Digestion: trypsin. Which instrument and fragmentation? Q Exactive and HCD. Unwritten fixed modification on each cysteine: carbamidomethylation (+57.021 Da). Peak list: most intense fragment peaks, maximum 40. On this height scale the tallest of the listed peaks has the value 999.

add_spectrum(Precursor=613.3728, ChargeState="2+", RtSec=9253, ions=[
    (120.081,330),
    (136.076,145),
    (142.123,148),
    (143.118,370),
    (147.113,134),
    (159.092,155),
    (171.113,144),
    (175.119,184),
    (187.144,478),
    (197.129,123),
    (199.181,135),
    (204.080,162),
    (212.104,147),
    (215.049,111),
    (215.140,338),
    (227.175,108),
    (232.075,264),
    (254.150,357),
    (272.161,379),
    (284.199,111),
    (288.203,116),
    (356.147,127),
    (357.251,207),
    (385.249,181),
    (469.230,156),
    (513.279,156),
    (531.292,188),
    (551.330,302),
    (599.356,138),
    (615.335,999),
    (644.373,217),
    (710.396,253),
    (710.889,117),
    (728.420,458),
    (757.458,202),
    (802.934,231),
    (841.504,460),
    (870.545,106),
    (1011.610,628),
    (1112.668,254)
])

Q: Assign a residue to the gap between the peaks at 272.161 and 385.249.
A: Delta = 113.088; match: leucine or isoleucine (L/I) (residue mass 113.084).

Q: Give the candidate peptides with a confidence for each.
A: ITGLLLPEELK - very strong, 99%

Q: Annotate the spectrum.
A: 147.113 is y1, 615.335 is y5, 728.420 is y6, 841.504 is y7, 1011.610 is y9, 1112.668 is y10, 215.140 is b2, 272.161 is b3, 385.249 is b4, 197.129 is b2-H2O, 254.150 is b3-H2O, 187.144 is a2, 357.251 is a4, 143.118 is GL-CO internal, 171.113 is GL internal, 199.181 is LL-CO internal, 227.175 is LL internal, 284.199 is GLL internal, 356.147 is PEE internal, 469.230 is LPEE internal

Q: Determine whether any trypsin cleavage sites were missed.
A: No missed cleavages.